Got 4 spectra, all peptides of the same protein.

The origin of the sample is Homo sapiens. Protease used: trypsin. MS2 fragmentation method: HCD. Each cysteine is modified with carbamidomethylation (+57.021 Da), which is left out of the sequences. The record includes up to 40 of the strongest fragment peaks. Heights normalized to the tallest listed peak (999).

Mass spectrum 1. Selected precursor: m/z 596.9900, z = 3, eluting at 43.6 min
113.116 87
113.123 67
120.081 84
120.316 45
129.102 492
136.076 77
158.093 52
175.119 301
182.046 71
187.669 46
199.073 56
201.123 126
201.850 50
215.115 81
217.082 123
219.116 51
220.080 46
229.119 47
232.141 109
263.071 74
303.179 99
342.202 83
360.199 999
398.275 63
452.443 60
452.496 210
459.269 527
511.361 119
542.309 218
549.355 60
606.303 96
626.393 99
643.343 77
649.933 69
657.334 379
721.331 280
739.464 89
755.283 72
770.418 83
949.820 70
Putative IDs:
#1 GVKLLDISELDM[Oxidation]VGAGR (confidence 99%)
Interpreted peaks: 360.199 y4 | 459.269 y5 | 129.102 a2 | 657.334 b12-NH3++ | 175.119 y1 | 721.331 y7 | 542.309 y6-CH4SO | 201.123 internal IS | 217.082 internal SE | 511.361 b5 | 232.141 y2 | 303.179 y3 | 626.393 b6 | 606.303 y6 | 342.202 internal LLD | 770.418 y8-CH4SO | 215.115 y2-NH3 | 263.071 internal DM[Oxidation] | 398.275 b4 | 199.073 internal SE-H2O | 158.093 y1-NH3 | 229.119 internal LD

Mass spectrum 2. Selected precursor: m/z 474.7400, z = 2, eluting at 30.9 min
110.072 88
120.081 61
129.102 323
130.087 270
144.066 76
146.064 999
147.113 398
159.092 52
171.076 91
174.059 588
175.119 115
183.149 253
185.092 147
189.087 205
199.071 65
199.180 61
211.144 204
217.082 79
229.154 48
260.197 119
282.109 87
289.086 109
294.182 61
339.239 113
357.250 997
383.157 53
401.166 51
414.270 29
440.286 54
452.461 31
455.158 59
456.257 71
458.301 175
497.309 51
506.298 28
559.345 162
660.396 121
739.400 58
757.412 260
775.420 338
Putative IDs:
#1 [Acetyl]-MDTTTPLK (confidence 99%)
Interpreted peaks: 146.064 a1 | 357.250 y3 | 174.059 b1 | 147.113 y1 | 775.420 y7 | 129.102 y1-H2O | 130.087 y1-NH3 | 757.412 y7-H2O | 183.149 internal PL-CO | 189.087 internal DT-CO | 211.144 internal PL | 458.301 y4 | 559.345 y5 | 660.396 y6 | 260.197 y2 | 339.239 y3-H2O | 289.086 b2 | 217.082 internal DT | 199.071 internal DT-H2O | 440.286 y4-H2O

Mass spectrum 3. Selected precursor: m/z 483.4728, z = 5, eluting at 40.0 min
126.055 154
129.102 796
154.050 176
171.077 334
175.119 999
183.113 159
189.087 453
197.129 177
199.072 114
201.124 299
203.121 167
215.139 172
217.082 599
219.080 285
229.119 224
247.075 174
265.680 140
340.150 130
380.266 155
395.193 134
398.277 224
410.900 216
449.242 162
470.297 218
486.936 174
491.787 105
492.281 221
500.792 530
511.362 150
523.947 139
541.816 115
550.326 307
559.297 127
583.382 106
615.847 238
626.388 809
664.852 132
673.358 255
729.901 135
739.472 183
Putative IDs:
#1 GVKLLDISELDMVGAGREAKRR (confidence 99%)
Interpreted peaks: 175.119 y1 | 626.388 b6 | 129.102 a2 | 217.082 internal SE | 500.792 y9++ | 189.087 internal SE-CO | 550.326 y10++ | 201.124 internal IS | 219.080 internal DM-CO | 673.358 y12++ | 615.847 y11++ | 229.119 internal LD | 398.277 b4 | 492.281 y9-NH3++ | 470.297 internal KLLD | 410.900 y11+++ | 739.472 b7 | 486.936 y13+++ | 247.075 internal DM | 449.242 y12+++ | 183.113 internal IS-H2O | 380.266 b4-H2O | 511.362 b5 | 265.680 y4++ | 729.901 y13++ | 664.852 y12-NH3++ | 541.816 y10-NH3++ | 199.072 internal SE-H2O | 491.787 y9-H2O++

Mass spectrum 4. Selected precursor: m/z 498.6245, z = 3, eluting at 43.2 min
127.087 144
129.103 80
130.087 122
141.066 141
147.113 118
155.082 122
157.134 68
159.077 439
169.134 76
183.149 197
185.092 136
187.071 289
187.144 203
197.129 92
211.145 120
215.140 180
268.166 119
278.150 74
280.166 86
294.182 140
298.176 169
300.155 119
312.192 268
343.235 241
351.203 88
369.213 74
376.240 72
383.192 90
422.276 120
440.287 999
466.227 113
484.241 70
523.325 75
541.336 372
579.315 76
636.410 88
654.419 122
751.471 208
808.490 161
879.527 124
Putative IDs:
#1 N[Deamidated]ALTTLAGPLTPPVK (confidence 99%)
Interpreted peaks: 440.287 y4 | 159.077 a2 | 541.336 y5 | 187.071 b2 | 312.192 internal PLT | 343.235 y3 | 751.471 y7 | 187.144 internal LT-CO | 183.149 internal PL-CO | 215.140 internal LT | 808.490 y8 | 127.087 internal GP-CO | 294.182 internal PPV | 879.527 y9 | 654.419 y6 | 155.082 internal GP | 130.087 y1-NH3 | 422.276 y4-H2O | 211.145 internal PL | 268.166 internal GPL | 300.155 b3 | 147.113 y1 | 197.129 internal PV | 383.192 b4-H2O | 636.410 y6-H2O | 129.103 y1-H2O | 169.134 internal PV-CO | 523.325 y5-H2O | 369.213 internal GPLT | 376.240 y7++ | 484.241 b5-H2O

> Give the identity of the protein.
Negative elongation factor A (NELFA, Q9H3P2).

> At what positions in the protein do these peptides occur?
NALTTLAGPLTPPVK (147-161), MDTTTPLK (208-215), GVKLLDISELDMVGAGR (253-269), GVKLLDISELDMVGAGREAKRR (253-274).

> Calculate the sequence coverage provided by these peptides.
They cover 45 of 528 residues (9%).